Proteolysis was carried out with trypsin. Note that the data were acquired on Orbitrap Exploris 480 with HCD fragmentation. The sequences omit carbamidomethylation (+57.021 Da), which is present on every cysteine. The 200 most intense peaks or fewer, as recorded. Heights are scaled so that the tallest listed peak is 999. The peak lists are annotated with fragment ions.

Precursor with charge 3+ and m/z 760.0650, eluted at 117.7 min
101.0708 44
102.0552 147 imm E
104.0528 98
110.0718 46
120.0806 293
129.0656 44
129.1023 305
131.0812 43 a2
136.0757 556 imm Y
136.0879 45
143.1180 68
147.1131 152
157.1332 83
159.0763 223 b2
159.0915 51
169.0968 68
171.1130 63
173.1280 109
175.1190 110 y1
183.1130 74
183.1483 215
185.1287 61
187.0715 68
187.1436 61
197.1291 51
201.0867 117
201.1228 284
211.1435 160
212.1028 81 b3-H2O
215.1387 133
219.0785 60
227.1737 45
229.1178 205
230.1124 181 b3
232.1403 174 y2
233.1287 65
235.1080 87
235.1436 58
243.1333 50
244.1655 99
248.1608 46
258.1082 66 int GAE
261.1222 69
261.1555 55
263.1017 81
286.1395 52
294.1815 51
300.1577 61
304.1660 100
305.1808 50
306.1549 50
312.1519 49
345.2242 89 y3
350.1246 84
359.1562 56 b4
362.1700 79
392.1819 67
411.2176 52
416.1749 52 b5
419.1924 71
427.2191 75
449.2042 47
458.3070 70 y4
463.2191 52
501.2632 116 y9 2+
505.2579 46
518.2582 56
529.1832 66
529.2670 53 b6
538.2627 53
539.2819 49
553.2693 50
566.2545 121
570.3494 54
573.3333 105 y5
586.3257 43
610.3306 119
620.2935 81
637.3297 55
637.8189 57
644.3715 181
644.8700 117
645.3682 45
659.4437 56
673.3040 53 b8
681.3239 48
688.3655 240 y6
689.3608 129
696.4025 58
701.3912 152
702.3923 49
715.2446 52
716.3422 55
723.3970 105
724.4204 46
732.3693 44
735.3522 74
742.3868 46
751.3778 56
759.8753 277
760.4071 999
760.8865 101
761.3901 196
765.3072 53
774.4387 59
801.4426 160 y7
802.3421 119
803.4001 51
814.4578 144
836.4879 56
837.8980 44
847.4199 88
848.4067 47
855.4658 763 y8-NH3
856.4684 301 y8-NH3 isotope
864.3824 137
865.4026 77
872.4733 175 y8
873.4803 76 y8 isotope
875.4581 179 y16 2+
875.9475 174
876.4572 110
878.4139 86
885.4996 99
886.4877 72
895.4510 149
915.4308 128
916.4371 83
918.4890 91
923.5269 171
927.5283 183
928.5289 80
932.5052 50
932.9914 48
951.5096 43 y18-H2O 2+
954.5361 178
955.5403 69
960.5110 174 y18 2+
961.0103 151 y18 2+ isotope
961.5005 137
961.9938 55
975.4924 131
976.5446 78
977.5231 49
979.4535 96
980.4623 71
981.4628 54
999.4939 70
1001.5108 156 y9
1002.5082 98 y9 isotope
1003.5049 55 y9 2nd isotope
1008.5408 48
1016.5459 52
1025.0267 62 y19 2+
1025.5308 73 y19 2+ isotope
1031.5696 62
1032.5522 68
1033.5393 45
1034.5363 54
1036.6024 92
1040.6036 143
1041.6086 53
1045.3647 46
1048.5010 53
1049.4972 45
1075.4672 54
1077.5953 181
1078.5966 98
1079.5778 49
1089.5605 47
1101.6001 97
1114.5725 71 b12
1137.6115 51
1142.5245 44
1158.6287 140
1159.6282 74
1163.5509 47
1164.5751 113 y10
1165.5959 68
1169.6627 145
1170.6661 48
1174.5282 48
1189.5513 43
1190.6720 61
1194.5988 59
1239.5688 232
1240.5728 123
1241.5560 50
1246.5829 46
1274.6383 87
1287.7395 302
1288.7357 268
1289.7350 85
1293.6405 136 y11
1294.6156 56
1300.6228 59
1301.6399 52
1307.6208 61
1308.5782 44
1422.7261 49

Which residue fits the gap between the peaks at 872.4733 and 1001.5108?
The gap comes to 129.0375. The residue that fits is glutamate (E), residue mass 129.0426.

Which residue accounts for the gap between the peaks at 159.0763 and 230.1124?
The residue mass of alanine (A) is 71.0371, which matches the gap of 71.0361.

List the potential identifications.
TGAEGIGSALKEYEALDDIIGR
ID confidence: very likely